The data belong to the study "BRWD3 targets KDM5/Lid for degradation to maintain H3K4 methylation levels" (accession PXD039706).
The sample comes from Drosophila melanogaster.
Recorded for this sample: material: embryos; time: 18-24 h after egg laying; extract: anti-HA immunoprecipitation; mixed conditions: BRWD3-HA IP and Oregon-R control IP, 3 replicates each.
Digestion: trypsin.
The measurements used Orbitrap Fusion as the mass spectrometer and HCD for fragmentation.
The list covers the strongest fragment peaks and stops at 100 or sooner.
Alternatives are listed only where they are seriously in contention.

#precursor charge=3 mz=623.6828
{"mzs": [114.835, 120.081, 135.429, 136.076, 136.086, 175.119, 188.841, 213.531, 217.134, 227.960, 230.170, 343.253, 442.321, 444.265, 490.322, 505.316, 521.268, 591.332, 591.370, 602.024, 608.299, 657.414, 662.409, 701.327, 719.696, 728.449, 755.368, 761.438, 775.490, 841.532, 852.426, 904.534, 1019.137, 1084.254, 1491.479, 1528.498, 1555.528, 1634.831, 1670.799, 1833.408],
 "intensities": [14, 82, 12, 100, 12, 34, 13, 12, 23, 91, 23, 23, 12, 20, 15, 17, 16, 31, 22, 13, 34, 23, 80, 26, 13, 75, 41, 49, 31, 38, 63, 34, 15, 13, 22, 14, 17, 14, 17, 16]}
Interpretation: (tmt)-LFTALELPFSTSSAR
Match probability: 99%
Molecular formula: C83[13C]4H138N19[15N]O25
Theoretical neutral mass: 1868.0247 Da
Error: +1.0 ppm
Matched intensity: 41%
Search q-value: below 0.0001
Taxon: Drosophila melanogaster
Stretches of unproven order: T11-A14
Fragment assignments:
y1	175.119
y5	521.268
y6	608.299
y7	755.368
y8	852.426
b1	343.253
b2	490.322
b3	591.370
b4	662.409
b5	775.490
b6	904.534
Imm-F	120.081
whole tag	230.170